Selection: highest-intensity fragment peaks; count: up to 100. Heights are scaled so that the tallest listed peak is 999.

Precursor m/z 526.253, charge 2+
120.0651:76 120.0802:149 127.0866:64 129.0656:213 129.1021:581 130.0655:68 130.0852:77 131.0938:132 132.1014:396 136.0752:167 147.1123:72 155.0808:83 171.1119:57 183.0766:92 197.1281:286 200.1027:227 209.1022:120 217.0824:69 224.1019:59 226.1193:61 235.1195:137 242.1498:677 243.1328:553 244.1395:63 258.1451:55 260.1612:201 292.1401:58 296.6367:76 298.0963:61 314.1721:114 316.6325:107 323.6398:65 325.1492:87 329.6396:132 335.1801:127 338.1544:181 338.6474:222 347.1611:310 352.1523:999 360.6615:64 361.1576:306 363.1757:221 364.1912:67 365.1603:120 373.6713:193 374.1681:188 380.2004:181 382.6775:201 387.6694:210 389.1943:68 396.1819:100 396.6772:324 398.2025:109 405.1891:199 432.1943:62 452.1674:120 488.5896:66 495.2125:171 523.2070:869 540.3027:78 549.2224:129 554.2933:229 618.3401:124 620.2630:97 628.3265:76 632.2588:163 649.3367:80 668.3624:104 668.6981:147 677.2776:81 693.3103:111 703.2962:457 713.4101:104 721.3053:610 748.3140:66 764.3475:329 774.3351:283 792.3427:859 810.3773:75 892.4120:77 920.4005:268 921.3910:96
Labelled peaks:
- y1 +L, 132.1014
- y2 +Q, 260.1612
- b2 +AG, 129.0656
- b3 +P, 226.1193
- b4 +H, 363.1757
- b5 +C[Carbamidomethyl], 523.2070
- b6 +P, 620.2630
- b7 +T, 721.3053
- b7(2+), 361.1576
- b8 +A, 792.3427
- b8(2+), 396.6772
- b9 +Q, 920.4005
- y2-H2O, 242.1498
- y2-NH3, 243.1328
- y3-NH3, 314.1721
- y7-NH3(2+), 405.1891
- b7-H2O, 703.2962
- b7-H2O(2+), 352.1523
- b8-H2O, 774.3351
- b8-H2O(2+), 387.6694
- a4, 335.1801
- a5, 495.2125
- a7, 693.3103
- a8, 764.3475
- a9, 892.4120
- int(GP-CO), 127.0866
- int(GP), 155.0808
- int(AQ), 200.1027
- int(PH), 235.1195
- int(GPH), 292.1401
- int(HC[Carbamidomethyl]), 298.0963
- int(PTAQ), 398.2025
- int(GPHC[Carbamidomethyl]), 452.1674
ID: AGPHC[Carbamidomethyl]PTAQL, probability 0.99
Modifications: carbamidomethylation on C5
Formula: C44H70N14O14S
Monoisotopic mass: 1050.4917 Da
Share of listed intensity explained: 61%
Backbone bonds with an ion: 8 of 9
Observed mass: 1050.491 Da

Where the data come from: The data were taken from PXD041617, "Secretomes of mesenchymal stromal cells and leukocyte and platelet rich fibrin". The specimen is from Homo sapiens. Sample details: material: L-PRF conditioned medium; extract: conditioned medium, 3 kDa ultrafiltration. Peptides were generated by digestion with trypsin. Precursors were fragmented using HCD; instrument: LTQ Orbitrap Elite.